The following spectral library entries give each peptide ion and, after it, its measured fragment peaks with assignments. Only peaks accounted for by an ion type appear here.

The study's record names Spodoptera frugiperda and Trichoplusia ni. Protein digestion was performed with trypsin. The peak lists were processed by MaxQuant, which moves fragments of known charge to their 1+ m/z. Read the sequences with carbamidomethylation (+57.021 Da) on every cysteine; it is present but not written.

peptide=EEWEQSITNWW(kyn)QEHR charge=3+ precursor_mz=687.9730
110.071 8 immonium H
159.092 100 immonium W
173.128 11 int(SI-CO)
175.119 23 y1
201.123 14 int(SI)
216.099 13 int(QS)
231.097 18 a2
241.081 10 b2-H2O
259.092 9 b2
312.178 24 y2
316.129 12 int(EW)
427.161 12 b3-H2O
441.220 11 y3
569.279 18 y4
742.325 10 y5-NH3
759.352 22 y5
945.430 18 y6
1059.473 20 y7
1160.521 31 y8
1360.636 11 y10
Match confidence: 90%

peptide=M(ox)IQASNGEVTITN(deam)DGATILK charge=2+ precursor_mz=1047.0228
147.113 20 y1
200.103 18 int(QA)
230.113 23 int(GAT)
233.132 98 a2
260.197 28 y2
261.127 51 b2
325.188 45 b3-CH4SO
389.185 100 b3
396.225 30 b4-CH4SO
460.222 26 b4
474.328 25 y4
602.388 61 y6
717.416 56 y7
832.442 56 y8
933.493 72 y9
1147.622 52 y11
1246.687 25 y12
1432.754 24 y14
1633.822 17 y16
Match confidence: 99%